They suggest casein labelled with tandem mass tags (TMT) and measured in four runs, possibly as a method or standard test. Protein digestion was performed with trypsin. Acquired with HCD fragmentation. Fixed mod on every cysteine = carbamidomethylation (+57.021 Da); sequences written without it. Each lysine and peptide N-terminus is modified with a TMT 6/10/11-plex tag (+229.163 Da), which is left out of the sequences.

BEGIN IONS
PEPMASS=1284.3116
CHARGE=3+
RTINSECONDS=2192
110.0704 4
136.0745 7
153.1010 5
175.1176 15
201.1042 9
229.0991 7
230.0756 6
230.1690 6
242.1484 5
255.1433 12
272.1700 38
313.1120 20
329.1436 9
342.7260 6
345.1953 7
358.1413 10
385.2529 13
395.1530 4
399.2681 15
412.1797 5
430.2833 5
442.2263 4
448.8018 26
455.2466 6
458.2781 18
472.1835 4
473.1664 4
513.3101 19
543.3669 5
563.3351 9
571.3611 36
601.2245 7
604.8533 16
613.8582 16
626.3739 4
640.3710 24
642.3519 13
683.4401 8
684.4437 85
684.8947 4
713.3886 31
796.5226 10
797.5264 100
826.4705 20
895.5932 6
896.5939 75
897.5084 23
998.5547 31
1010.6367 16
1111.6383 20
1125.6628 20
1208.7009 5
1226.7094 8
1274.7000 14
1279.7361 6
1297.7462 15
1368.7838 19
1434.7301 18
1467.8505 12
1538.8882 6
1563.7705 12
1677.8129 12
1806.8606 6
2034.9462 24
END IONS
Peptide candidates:
#1 DLILLVNDTAAVAYDPMENECYLTALAEQIPR, 99%
Formula: C167[13C]4H273N40[15N]O55S2
Monoisotopic mass: 3849.9372 Da
Mass error: -6.3 ppm
Intensity explained: 82%
Backbone bonds with an ion: 29 of 31
Observed mass: 3849.913 Da
Residues the ladder does not order: Y14-D15, P16-M17
What each peak is: b5 797.53, b4 684.44, b6 896.59, y2 272.17, b3 571.36, y6 713.39, y9 998.55, y17 2034.95, y8 897.51, y10 1111.64, b8 1125.66, y7 826.47, b11 1368.78, y4 513.31, y12 1434.73, b2 458.28, b7 1010.64, y1 175.12, b10 1297.75, y11 1274.70, y5 642.35, y3 385.25, y2-NH3 255.14, y13 1563.77, y14 1677.81, b12 1467.85, internal PME 358.14, internal PM-CO 201.10, internal VND 329.14, b9 1226.71, internal PMENE 601.22, b1 345.20, internal PM 229.10, Y immonium 136.07, internal ND 230.08, tag ion 230.17, b10-H2O 1279.74, y15 1806.86, b13 1538.89, a2 430.28, b9-H2O 1208.70, a3 543.37, internal QI 242.15, internal DPME 473.17, internal LVND 442.23, internal PMEN 472.18